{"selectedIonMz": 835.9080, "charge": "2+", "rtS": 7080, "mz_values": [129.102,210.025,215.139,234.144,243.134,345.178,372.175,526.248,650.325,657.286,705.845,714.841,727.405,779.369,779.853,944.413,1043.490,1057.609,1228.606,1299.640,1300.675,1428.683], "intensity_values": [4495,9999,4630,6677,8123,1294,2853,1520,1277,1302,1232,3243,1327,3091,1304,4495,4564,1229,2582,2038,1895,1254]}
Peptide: IEEAGKVTWMYESK, probability 0.99
Mods: none
Monoisotopic mass: 1669.8022 Da
Mass error: -0.4 ppm
Intensity explained: 80%
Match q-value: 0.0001
Protein match: GST N-terminal domain-containing protein (PP_1822, Q88LV5)
Position in protein: 97-110
Measured neutral mass: 1669.801 Da
Stretches of unproven order: G5-K6, T8-W9, Y11-E12, S13-K14
Identified fragments: 243.134 = b2, 234.144 = y2, 215.139 = a2, 1043.490 = y8, 129.102 = y1-H2O, 944.413 = y7, 714.841 = y12(2+), 779.369 = y13(2+), 372.175 = b3, 1228.606 = y10, 1299.640 = y11, 526.248 = y4, 727.405 = b7, 657.286 = y5, 345.178 = y3-H2O, 650.325 = y11(2+), 1428.683 = y12, 705.845 = y12-H2O(2+)

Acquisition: The sample analysed here came from Pseudomonas putida KT2440. For digestion, trypsin was used. The mass spectrometer was LTQ Orbitrap XL.